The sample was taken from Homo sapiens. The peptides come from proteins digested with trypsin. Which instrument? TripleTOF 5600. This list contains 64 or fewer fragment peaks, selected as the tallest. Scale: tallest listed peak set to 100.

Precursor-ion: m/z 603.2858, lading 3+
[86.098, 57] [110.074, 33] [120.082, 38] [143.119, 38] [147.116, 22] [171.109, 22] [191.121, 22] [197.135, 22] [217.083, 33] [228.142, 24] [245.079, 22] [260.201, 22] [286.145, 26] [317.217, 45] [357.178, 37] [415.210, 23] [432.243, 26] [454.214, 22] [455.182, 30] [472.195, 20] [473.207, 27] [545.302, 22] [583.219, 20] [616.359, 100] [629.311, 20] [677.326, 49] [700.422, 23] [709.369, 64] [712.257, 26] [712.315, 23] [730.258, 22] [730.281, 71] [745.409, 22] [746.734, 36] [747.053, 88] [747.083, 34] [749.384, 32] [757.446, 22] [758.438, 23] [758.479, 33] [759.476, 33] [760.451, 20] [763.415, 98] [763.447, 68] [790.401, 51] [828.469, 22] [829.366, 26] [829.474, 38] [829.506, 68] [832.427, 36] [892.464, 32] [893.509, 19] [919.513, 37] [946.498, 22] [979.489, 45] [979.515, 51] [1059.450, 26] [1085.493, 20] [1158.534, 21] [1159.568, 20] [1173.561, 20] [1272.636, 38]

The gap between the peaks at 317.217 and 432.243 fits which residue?
The spacing comes out at 115.026. That corresponds to aspartate (D), residue mass 115.027.

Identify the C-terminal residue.
That is lysine (K).

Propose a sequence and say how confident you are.
QLDDEEVSEFALDGLK, firm

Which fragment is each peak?
  616.359 y6
  730.281 b6
  763.447 y7
  86.098 imm. L/I
  979.515 y9
  317.217 y3
  120.082 imm. F
  357.178 b3
  892.464 y8
  455.182 b4-NH3
  432.243 y4
  829.366 b7
  260.201 y2
  472.195 b4

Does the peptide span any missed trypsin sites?
None.

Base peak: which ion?
Assignment for m/z 616.359: y6, i.e. the last 6 residues (ALDGLK), charge 1+.

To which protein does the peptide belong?
Stalled ribosome sensor GCN1 (GCN1, Q92616), residues 2051 to 2066.